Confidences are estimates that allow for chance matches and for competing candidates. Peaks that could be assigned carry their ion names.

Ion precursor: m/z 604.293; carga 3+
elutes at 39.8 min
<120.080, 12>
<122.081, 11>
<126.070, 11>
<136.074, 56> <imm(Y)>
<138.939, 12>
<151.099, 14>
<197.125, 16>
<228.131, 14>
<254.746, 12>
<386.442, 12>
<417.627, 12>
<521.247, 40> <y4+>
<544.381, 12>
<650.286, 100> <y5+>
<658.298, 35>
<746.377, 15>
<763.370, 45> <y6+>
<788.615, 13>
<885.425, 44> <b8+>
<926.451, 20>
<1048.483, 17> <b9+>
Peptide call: KNGDLELDYIESVC(cam)R (90%)
PTMs: carbamidomethylation on C14 | Formula: C76H123N21O28S | Calculated monoisotopic mass: 1809.8567 Da | Share of listed intensity explained: 58% | Backbone bonds with an ion: 4 of 14 | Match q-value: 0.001 | Measured neutral mass: 1809.857 Da | Order not fixed by the main ion series: K1-D8, S12-R15

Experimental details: Cleaved with trypsin. Recorded with HCD fragmentation (instrument: Orbitrap Exploris 480).